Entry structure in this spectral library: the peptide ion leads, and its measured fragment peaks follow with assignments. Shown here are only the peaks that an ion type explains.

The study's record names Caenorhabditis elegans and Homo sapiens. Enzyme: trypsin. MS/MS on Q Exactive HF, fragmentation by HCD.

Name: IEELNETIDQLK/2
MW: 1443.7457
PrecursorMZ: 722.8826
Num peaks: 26
101.071 154 imm. Q
102.055 184 imm. E
129.102 361 y1-H2O
130.087 250 y1-NH3
147.113 437 y1
215.139 999 a2
243.134 947 b2
260.198 148 y2
312.156 71 int(TID-H2O)
330.169 84 int(TID)
354.168 59 b3-H2O
357.178 114 int(ELN)
370.245 87 y3-H2O
371.229 105 y3-NH3
372.177 367 b3
388.256 120 y3
458.228 86 int(LNET)
503.282 270 y4
616.370 124 y5
717.418 257 y6
829.438 87 y7-NH3
846.460 128 y7
960.504 306 y8
1073.594 155 y9
1185.602 64 y10-NH3
1202.627 180 y10
Estimated confidence: 99%